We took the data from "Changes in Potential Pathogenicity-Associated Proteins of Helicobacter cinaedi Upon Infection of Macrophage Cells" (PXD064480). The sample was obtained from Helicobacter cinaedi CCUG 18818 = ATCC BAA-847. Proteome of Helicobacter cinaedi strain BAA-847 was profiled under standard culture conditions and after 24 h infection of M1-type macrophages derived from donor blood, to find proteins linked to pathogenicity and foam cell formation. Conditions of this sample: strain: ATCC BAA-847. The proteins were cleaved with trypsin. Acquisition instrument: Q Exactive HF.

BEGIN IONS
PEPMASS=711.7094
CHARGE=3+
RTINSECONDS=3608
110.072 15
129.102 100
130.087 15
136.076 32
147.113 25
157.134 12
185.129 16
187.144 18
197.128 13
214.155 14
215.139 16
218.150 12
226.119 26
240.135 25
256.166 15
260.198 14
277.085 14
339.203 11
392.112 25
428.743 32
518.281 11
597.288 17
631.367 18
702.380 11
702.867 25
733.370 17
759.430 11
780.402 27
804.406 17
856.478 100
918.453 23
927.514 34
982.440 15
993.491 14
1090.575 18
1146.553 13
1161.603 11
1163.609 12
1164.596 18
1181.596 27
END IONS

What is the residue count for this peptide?
18 residues long.

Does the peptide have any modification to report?
No, none to report.

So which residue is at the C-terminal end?
Lysine (K).

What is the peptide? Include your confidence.
LTKEEEKNAYAPQLEELK
Estimated confidence: confident

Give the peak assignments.
y7 (856.478); y1-H2O (129.102); y8 (927.514); immonium Y (136.076); y7^2 (428.743); internal PQ (226.119); y1 (147.113); y9 (1090.575); y5 (631.367); a2 (187.144); internal PQLEE (597.288); b2 (215.139); y1-NH3 (130.087); y2 (260.198); b2-H2O (197.128); y4 (518.281); internal PQL (339.203); y12^2 (702.380); y10 (1161.603); y6 (759.430)
Another precursor seems to contribute: M(ox)EDLNASDIEAAK [z=2] - y2 (218.150); b2 (277.085); b3 (392.112); y7 (733.370); y8 (804.406); y9 (918.453)